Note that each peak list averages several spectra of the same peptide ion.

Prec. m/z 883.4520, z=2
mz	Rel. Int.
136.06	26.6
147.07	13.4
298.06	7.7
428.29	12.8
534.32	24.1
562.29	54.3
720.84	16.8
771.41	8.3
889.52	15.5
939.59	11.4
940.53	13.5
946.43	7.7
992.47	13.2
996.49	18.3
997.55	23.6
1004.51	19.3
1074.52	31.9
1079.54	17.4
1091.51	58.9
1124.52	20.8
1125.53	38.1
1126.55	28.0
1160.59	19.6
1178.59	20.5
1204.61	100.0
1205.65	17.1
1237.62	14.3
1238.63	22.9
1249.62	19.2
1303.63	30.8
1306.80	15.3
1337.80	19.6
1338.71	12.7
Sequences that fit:
1. Q[Gln->pyro-Glu]LTHVLSDDSVAEQLK (0.99)
Modifications: cyclisation to pyroglutamate on Q1
Calculated mass: 1764.8894 Da
Explained intensity: 63%
Cleavages seen: 12 of 15
From protein: Multiphosphoryl transfer protein (fruB, P69811)
Position in protein: 112-127
Organism: Escherichia coli
Explained peaks:
y1 147.07
a3 298.06
a5 534.32
b5 562.29
y13++ 720.84
y14++ 771.41
y8 889.52
b9 992.47
y9 1004.51
y10-NH3 1074.52
b10 1079.54
y10 1091.51
b11-H2O 1160.59
b11 1178.59
y11 1204.61
y11 13C 1205.65
b12 1249.62
y12 1303.63

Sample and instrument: Material from Escherichia coli was analysed. The technique used to fragment the peptides was HCD. The fragment scans are low resolution (about ±0.5 m/z).